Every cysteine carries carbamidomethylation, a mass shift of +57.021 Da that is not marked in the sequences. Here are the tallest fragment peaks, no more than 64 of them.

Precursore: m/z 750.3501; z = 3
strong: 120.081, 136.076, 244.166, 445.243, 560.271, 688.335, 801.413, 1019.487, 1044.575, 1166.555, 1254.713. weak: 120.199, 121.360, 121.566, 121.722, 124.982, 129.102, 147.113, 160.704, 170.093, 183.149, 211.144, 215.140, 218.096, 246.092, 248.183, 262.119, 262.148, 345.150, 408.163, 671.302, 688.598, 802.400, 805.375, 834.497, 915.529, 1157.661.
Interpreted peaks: y1 +K (147.113); y2 +P (244.166); y4 +SN (445.243); y5 +D (560.271); y6 +Q (688.335); y7 +L (801.413); y9 +SM (1019.487); y10 +F (1166.555); b2 +FN (262.119); y1-H2O (129.102); y6-NH3 (671.302); int(TL) (215.140); Imm-F (120.081)
Interpretation: FNSTLQNFMFSMLQDSNPK (0.99)
PTMs: none
Elemental formula: C99H149N25O31S2
Calculated mass: 2248.0293 Da
Bond coverage: 9 of 18
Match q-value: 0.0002
Precursor neutral mass: 2248.028 Da
Order taken from the database: F1-N2, S3-M9, S11-M12, S16-N17

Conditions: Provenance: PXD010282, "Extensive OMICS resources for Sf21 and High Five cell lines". The study's record names Spodoptera frugiperda and Trichoplusia ni. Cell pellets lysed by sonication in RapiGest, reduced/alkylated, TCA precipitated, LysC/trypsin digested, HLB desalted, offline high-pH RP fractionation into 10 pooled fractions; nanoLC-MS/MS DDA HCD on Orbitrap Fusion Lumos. Digest: trypsin. Processing: isotope clusters collapsed and converted to charge 1; other peaks left as measured.